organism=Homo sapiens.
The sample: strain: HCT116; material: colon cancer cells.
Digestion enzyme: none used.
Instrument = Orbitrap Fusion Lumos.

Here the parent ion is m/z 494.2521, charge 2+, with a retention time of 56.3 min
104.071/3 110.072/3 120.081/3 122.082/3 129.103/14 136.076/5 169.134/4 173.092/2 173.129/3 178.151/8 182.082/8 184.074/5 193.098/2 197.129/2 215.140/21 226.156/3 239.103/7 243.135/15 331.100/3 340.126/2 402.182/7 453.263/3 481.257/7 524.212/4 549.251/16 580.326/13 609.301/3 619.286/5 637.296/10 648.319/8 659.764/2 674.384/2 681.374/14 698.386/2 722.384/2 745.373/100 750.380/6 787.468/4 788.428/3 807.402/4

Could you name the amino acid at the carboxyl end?
Methionine (M).

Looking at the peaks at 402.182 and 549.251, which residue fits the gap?
The residue mass of phenylalanine (F) is 147.068, which matches the gap of 147.069.

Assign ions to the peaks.
402.182 [y3]; 549.251 [y4]; 648.319 [y5]; 745.373 [y6]; 243.135 [b2]; 681.374 [y6-CH4SO]; 215.140 [a2]; 169.134 [internal PV-CO]; 197.129 [internal PV]; 481.257 [internal PVFH]; 580.326 [internal PVFHV]; 110.072 [imm. H]; 120.081 [imm. F]

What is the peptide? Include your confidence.
- IEPVFHVM(ox) (prob. 98%)

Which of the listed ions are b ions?
b2.

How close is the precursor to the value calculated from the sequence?
theoretical_mz=494.2520; error=+0.1 ppm.

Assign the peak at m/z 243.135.
At m/z 243.135 the ion is b2, which denotes the first 2 residues (IE), charge 1+.